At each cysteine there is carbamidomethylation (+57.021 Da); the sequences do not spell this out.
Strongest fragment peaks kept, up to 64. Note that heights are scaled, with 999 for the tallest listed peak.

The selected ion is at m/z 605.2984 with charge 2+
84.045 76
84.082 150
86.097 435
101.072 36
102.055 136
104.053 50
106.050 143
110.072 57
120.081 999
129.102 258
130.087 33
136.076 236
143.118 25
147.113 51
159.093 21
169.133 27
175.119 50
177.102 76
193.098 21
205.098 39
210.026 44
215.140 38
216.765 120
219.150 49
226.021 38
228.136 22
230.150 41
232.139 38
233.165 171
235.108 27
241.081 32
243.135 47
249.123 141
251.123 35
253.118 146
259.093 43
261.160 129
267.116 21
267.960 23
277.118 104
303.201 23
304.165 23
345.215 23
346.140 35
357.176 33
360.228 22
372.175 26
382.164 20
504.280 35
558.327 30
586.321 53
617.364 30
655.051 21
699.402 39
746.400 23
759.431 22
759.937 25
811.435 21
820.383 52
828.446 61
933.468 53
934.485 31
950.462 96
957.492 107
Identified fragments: 106.050 is y1, 253.118 is y2, 382.164 is y3, 230.150 is b2, 586.321 is b5, 699.402 is b6, 828.446 is b7, 957.492 is b8, 235.108 is y2-H2O, 558.327 is a5, 215.140 is internal LE-CO, 228.136 is internal NI, 241.081 is internal EE-H2O, 243.135 is internal LE, 249.123 is internal EF-CO, 259.093 is internal EE, 277.118 is internal EF, 357.176 is internal ENI, 372.175 is internal LEE, 84.045 is E-H2O immonium, 84.082 is K-NH3 immonium, 86.097 is L/I immonium, 102.055 is E immonium, 120.081 is F immonium
ID: TKENILEEFS
Estimated confidence: 0.90
Modifications: none; Chemical formula: C53H84N12O20; Calculated monoisotopic mass: 1208.5925 Da; Error: -8.5 ppm; Protein: Heterogeneous nuclear ribonucleoprotein R (HNRNPR, O43390); Location: 258-267; Species: Homo sapiens; Peptide ends: one end was not made by the enzyme

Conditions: The sample originates from Homo sapiens. Digest: trypsin.